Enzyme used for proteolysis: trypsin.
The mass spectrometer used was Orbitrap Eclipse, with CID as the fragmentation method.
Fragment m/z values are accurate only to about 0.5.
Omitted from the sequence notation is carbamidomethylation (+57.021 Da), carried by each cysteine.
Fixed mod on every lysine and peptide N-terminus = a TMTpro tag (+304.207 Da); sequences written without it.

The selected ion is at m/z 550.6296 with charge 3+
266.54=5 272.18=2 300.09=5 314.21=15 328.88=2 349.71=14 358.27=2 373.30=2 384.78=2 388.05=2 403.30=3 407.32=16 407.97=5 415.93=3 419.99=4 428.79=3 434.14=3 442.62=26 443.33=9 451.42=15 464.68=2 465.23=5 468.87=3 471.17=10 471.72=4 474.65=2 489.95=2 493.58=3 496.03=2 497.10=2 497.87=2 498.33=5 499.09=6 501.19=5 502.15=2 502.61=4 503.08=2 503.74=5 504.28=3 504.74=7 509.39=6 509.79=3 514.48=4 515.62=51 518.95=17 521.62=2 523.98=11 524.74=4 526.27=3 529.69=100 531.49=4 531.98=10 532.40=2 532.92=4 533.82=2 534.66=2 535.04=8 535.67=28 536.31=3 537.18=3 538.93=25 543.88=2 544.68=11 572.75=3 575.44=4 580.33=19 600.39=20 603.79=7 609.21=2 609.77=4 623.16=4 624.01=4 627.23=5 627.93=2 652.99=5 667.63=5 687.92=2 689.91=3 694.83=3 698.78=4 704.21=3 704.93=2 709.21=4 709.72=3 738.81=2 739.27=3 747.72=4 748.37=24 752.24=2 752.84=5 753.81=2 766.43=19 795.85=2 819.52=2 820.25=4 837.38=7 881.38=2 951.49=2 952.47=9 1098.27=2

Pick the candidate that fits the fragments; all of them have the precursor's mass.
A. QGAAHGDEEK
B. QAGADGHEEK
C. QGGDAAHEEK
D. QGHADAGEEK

Option D, QGHADAGEEK. Ion matches (b and y): 11 for A, 10 for B, 8 for C and 17 for D.

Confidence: near certain, 99%
Matched peaks: y1 (451.42), y2 (580.33), y4 (766.43), y5 (837.38), y6 (952.47), b3(2+) (314.21), b4(2+) (349.71), b5(2+) (407.32), b6(2+) (442.62), b7(2+) (471.17), b8(2+) (535.67), y4-H2O (748.37), b9(2+) or y9-H2O(2+) (600.39), precursor-H2O(3+) (544.68)